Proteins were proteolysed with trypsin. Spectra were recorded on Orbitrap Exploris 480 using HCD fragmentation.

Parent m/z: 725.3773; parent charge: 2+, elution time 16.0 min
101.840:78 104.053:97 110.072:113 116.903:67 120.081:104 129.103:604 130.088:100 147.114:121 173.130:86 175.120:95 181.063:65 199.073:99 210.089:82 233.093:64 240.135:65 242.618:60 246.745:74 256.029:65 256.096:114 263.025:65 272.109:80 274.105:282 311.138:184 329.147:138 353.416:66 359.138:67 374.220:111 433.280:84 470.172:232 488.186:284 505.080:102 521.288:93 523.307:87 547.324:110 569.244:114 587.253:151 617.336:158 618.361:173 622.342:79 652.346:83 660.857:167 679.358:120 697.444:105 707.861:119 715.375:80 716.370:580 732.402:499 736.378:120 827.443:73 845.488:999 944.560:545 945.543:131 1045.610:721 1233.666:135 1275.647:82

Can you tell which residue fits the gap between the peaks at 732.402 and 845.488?
With a residue mass of 113.084, leucine or isoleucine (L/I) matches the gap of 113.086.

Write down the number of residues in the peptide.
Its length is 14 residues.

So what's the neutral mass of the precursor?
The m/z less the proton mass (1.00728), all multiplied by 2, is 1448.740 Da.

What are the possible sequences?
* ESGMTVLNANTGKK	very high

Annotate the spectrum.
[(104.053, "imm(M)"), (129.103, "y1-18"), (130.088, "y1-17"), (147.114, "y1"), (199.073, "b2-18"), (256.096, "b3-18"), (274.105, "b3"), (433.280, "y4"), (488.186, "b5-18"), (523.307, "y10^2"), (547.324, "y5"), (587.253, "b6-18"), (617.336, "y12^2"), (618.361, "y6"), (652.346, "y13-17^2"), (660.857, "y13^2"), (715.375, "y7-17"), (716.370, "precursor-18^2"), (732.402, "y7"), (845.488, "y8"), (944.560, "y9"), (1045.610, "y10"), (1233.666, "y12")]

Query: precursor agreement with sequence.
Theoretical m/z 725.3719; mass error +7.4 ppm.

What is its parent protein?
Elongation factor G (fusA, A0A4P6HNU5, Solidesulfovibrio carbinolicus), residues 337 to 350.

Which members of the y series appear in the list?
y1, y4, y5, y6, y7, y8, y9, y10, y12 and y13.

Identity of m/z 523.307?
m/z: 523.307 | Ion: y10^2 | Description: the last 10 residues (TVLNANTGKK), charge 2+